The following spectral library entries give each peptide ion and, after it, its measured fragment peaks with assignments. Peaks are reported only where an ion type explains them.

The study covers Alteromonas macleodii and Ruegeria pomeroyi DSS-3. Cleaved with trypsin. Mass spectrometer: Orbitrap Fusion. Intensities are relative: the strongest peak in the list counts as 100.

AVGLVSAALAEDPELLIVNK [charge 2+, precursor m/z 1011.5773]
171.113	35	b2
228.134	63	b3
243.133	34	int. EL
261.155	40	y2
270.181	31	int. VGL
313.223	73	a4
340.188	27	int. PEL
341.219	79	b4
360.224	48	y3
453.273	23	int. PELL
473.308	43	y4
566.354	22	int. PELLI
586.391	25	y5
925.570	100	y8
1040.596	20	y9
1169.642	44	y10
1240.680	78	y11
1353.760	46	y12
1424.806	37	y13
1582.856	50	y15
Match confidence: 99%

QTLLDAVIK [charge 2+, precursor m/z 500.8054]
187.071	13	int. DA
199.180	18	int. LL-28
202.118	15	a2
212.103	39	b2-18
213.087	14	b2-17
227.175	9	int. LL
229.118	12	int. LD
230.113	16	b2
242.186	12	y2-18
260.197	92	y2
286.139	51	int. DAV
300.155	33	int. LDA
325.186	18	b3-18
326.168	8	b3-17
342.202	17	int. LLD
359.265	18	y3
399.223	43	int. LDAV
413.239	20	int. LLDA
430.302	53	y4
438.271	12	b4-18
491.800	59	precursor-18^2+
545.329	100	y5
553.297	49	b5-18
624.334	80	b6-18
658.412	94	y6
723.402	56	b7-18
771.496	45	y7
872.543	10	y8
Match confidence: 99%

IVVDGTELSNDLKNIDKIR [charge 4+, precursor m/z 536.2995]
175.119	17	y1
185.165	100	a2
187.107	18	int. VD-28
213.159	46	b2
215.102	21	int. VD
256.092	12	int. DGT-18
272.124	7	int. VDG
274.103	8	int. DGT
288.203	7	y2
317.109	14	int. SND
416.297	35	y3
430.193	7	int. LSND
500.319	11	y8^2+
531.324	17	y4
614.853	11	y10^2+
644.411	11	y5
649.856	8	y11-17^2+
658.369	42	y11^2+
714.911	33	y12^2+
758.451	38	y6
770.428	9	y13-18^2+
770.927	10	y13-17^2+
779.433	22	y13^2+
829.955	8	y14^2+
849.957	7	y15-17^2+
858.467	32	y15^2+
886.546	22	y7
906.976	9	y16-18^2+
907.473	14	y16-17^2+
915.981	38	y16^2+
999.630	14	y8
1114.656	7	y9
1228.699	7	y10
1315.732	16	y11
Match confidence: 99%

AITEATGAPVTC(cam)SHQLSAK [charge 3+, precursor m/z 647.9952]
157.133	100	a2
185.128	46	b2
212.103	23	int. ATG-18
230.113	19	int. ATG
268.165	15	b3-18
284.124	16	int. TEA-18
286.178	13	b3
298.176	11	int. PVT
301.150	11	int. ATGA
302.134	23	int. TEA
305.182	20	y3
418.266	11	y4
516.251	16	y9^2+
614.309	72	y11^2+
683.387	11	y6
764.383	12	y15^2+
770.414	15	y7
930.448	21	y8
1031.493	47	y9
1227.614	73	y11
Match confidence: 99%

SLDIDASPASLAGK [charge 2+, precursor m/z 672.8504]
169.097	10	int. PA
173.128	100	a2
201.123	85	b2
204.135	10	y2
229.118	32	int. LD
242.150	17	int. LAG
275.171	15	y3
316.150	79	b3
344.144	17	int. DID
415.182	17	int. DIDA
475.289	12	y5
643.378	40	y7
730.411	23	y8
801.445	21	y9
916.472	40	y10
1029.557	12	y11
1144.587	13	y12
Match confidence: 99%